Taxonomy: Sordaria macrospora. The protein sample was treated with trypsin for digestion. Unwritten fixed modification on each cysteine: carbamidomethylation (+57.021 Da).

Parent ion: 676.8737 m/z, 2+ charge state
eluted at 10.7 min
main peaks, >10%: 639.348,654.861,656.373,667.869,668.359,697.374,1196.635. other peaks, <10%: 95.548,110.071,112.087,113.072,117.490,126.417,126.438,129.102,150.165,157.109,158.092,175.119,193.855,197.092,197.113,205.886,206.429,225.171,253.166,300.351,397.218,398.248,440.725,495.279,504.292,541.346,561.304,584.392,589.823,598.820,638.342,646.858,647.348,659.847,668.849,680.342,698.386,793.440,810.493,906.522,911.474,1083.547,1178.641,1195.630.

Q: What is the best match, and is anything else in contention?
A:
#1 RLATVDHLTNGR - 99%

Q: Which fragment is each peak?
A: y6 = 697.374, b6 = 656.373, precursor-NH3 2+ = 668.359, precursor-H2O 2+ = 667.869, b6-NH3 = 639.348, y11 = 1196.635, y10 = 1083.547, y1-H2O = 157.109, y1 = 175.119, b11 = 1178.641, b9-H2O 2+ = 495.279, imm R-NH3 = 112.087, y6-NH3 = 680.342, b8 = 906.522, y8 = 911.474, b7 = 793.440, imm H = 110.071, b9 2+ = 504.292, b5 = 541.346, b11 2+ = 589.823, b7 2+ = 397.218, y11 2+ = 598.820, y1-NH3 = 158.092, b2-NH3 = 253.166, b10 2+ = 561.304

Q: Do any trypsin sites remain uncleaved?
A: Missed cleavages: 1; C-terminal to R1.

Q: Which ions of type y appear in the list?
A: y1, y6, y8, y10 and y11.